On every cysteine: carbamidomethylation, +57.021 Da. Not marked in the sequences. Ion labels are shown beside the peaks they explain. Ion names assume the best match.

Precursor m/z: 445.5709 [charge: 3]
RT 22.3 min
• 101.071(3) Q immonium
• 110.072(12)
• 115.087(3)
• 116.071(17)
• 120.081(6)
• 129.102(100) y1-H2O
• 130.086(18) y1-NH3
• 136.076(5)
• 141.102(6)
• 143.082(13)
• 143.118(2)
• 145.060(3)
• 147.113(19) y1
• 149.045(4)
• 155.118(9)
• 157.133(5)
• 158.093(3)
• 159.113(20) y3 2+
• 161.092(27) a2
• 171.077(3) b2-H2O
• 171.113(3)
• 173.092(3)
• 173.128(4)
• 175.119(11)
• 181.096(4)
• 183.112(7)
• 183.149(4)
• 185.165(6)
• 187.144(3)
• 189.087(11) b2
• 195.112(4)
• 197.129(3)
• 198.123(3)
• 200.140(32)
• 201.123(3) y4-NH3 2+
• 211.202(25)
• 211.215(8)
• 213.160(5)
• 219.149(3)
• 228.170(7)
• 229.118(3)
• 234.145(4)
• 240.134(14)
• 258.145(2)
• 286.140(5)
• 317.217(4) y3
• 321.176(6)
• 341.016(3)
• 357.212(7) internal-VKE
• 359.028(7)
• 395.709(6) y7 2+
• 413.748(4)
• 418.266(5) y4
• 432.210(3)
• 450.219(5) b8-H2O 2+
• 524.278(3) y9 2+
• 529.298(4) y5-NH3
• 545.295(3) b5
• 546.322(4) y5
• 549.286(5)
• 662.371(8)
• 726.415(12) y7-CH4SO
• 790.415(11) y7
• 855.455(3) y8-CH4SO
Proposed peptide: TSVKEPM[Oxidation]QTGIK
Confidence: 99%
Mods: oxidation on M7
Calculated mass: 1333.6912 Da
Precursor mass error: -0.2 ppm
Bond coverage: 7 of 11
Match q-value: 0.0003
Residues whose order the peaks leave open: T1-S2, K4-E5, P6-M7, G10-I11

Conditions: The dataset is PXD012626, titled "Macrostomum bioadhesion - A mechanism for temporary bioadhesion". Derived from Macrostomum lignano. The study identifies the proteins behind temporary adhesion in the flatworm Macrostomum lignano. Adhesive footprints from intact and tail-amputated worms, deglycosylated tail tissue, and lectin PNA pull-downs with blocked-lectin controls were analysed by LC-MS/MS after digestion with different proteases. Sample details: strain: DV1. Peptides were generated by digestion with trypsin. Spectra were recorded on Q Exactive using HCD fragmentation.